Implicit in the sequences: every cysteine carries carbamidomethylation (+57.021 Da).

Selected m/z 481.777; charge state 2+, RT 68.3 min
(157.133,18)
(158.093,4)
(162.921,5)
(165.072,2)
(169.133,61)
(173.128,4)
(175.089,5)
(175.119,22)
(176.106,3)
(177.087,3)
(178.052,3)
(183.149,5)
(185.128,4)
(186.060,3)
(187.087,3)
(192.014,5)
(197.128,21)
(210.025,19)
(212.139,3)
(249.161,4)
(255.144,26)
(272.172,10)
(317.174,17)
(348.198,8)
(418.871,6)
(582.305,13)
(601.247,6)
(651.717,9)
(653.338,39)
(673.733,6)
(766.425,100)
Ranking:
#1 PVIAYFPR (99%)
Calculated monoisotopic mass: 961.5385 Da
Explained intensity: 73%
Precursor neutral mass: 961.539 Da
Residues whose order the peaks leave open: P1-V2, Y5-F6
Labelled peaks:
(157.133,18) <int. IA-CO>
(158.093,4) <y1-NH3>
(162.921,5) <unknown>
(165.072,2) <unknown>
(169.133,61) <a2>
(173.128,4) <unknown>
(175.089,5) <unknown>
(175.119,22) <y1>
(176.106,3) <unknown>
(177.087,3) <unknown>
(178.052,3) <unknown>
(183.149,5) <unknown>
(185.128,4) <int. IA>
(186.060,3) <unknown>
(187.087,3) <unknown>
(192.014,5) <unknown>
(197.128,21) <b2>
(210.025,19) <unknown>
(212.139,3) <unknown>
(249.161,4) <unknown>
(255.144,26) <y2-NH3>
(272.172,10) <y2>
(317.174,17) <unknown>
(348.198,8) <unknown>
(418.871,6) <unknown>
(582.305,13) <y4>
(601.247,6) <unknown>
(651.717,9) <unknown>
(653.338,39) <y5>
(673.733,6) <unknown>
(766.425,100) <y6>

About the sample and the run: Sample conditions: organism: Carassius carassius. Proteins were subjected to digestion with trypsin. The experiment used Q Exactive as its mass spectrometer.